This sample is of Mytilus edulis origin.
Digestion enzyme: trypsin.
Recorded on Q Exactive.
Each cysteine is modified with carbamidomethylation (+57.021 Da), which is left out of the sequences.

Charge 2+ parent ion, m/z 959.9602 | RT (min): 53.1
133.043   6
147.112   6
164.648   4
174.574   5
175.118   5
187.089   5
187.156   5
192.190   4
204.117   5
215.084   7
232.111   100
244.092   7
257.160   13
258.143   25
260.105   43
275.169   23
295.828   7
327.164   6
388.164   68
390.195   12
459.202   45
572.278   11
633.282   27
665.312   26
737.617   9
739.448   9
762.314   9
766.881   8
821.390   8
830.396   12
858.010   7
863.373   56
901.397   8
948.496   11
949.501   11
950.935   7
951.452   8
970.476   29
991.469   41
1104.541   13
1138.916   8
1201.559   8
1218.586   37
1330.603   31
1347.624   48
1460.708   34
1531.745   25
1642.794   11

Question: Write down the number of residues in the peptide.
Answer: 16 residues long.

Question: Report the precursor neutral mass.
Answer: Applying (m/z − 1.00728) × 2 yields 1917.906 Da.

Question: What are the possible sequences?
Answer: {"CVQALENIKTENEDQK": "confident, 99%"}

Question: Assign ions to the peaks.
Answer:
* 133.04 = a1
* 147.11 = y1
* 232.11 = a2
* 244.09 = int. EN
* 257.16 = y2-H2O
* 258.14 = y2-NH3
* 260.11 = b2
* 275.17 = y2
* 388.16 = b3
* 390.20 = y3
* 459.20 = b4
* 572.28 = b5
* 633.28 = y5
* 665.31 = y11-H2O 2+
* 762.31 = y6
* 821.39 = y14-H2O 2+
* 830.40 = y14 2+
* 863.37 = y7
* 950.94 = prec-H2O 2+
* 951.45 = prec-NH3 2+
* 991.47 = y8
* 1104.54 = y9
* 1201.56 = y10-NH3
* 1218.59 = y10
* 1330.60 = y11-NH3
* 1347.62 = y11
* 1460.71 = y12
* 1531.75 = y13
* 1642.79 = y14-NH3

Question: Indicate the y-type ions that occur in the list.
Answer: y1, y2, y3, y5, y6, y7, y8, y9, y10, y11, y12, y13 and y14.